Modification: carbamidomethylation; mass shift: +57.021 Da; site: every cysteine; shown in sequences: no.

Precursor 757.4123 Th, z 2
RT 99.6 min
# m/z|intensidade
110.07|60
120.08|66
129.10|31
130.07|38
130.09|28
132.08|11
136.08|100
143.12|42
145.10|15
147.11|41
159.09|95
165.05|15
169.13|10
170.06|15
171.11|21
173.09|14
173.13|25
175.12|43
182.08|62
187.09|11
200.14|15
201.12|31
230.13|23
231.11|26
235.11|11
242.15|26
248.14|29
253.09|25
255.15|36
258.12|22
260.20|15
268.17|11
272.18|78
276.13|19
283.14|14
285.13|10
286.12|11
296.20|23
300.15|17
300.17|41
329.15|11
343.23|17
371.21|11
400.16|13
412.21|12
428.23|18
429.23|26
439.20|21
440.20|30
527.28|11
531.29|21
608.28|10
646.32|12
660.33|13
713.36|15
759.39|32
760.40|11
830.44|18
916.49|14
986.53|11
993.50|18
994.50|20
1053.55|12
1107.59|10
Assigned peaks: 147.11 y1 +K | 260.20 y2 +L | 916.49 y7 | 1053.55 y8 +H | 527.28 y8^2 | 201.12 b2 +LS | 713.36 b6 | 129.10 y1-H2O | 130.09 y1-NH3 | 296.20 b3-H2O | 173.13 a2 | 400.16 internal FHD | 428.23 internal QWL | 110.07 H immonium | 120.08 F immonium | 159.09 W immonium
Likeliest peptide: LSLFHDVQQWLK (confidence 0.99)
Modified residues: none; Chemical formula: C72H108N18O18; Theoretical neutral mass: 1512.8089 Da; Precursor error: +0.8 ppm; Bonds covered: 6 of 11; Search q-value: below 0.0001; Observed mass: 1512.810 Da; Order taken from the database: L1-S2, L3-F4, V7-W10
Looks chimeric with: TAYAGATTGQQLLYALDEQVR/3 at m/z 757.05, with 173.09 b2 | 175.12 y1 | 531.29 y4 | 646.32 y5 | 830.44 y7 | 993.50 y8

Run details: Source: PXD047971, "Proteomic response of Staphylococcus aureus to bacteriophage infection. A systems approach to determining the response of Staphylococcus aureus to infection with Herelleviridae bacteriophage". organism=Staphylococcus aureus. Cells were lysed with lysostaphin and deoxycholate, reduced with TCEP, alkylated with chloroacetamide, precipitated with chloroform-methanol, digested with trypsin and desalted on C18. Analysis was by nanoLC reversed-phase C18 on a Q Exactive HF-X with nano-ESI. Sample details: strain: SA191REV (sequence type 239); material: cells; medium: LB. Digested with trypsin.